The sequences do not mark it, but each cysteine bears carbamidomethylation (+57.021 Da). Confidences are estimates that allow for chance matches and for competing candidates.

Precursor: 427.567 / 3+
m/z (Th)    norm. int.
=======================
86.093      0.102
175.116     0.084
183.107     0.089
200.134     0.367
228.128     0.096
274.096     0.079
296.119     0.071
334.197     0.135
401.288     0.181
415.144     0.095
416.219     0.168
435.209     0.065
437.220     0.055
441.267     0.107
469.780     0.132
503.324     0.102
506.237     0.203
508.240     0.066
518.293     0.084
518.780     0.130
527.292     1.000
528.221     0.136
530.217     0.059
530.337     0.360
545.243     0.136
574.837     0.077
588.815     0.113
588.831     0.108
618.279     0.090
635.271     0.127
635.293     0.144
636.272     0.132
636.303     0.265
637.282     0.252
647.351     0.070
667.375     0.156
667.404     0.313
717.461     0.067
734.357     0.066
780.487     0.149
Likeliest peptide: NMPGTFTTKRK
Confidence: probable, 90%
Alternative assignments: none
PTMs: none; Explained intensity: 8%; Bond coverage: 4 of 10; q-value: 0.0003; Source protein: Hydrocephalus-inducing protein homolog (HYDIN, Q4G0P3); Neutral mass: 1279.679 Da
What each peak is: 441.27 -> y7^2; 469.78 -> y8^2; 518.29 -> y9^2; 780.49 -> y6

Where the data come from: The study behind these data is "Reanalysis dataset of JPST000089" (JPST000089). The sample is from Homo sapiens. Sample conditions: strain: TIG-120; material: dermal fibroblast cells. Enzyme: trypsin. The spectra were recorded on TripleTOF 5600.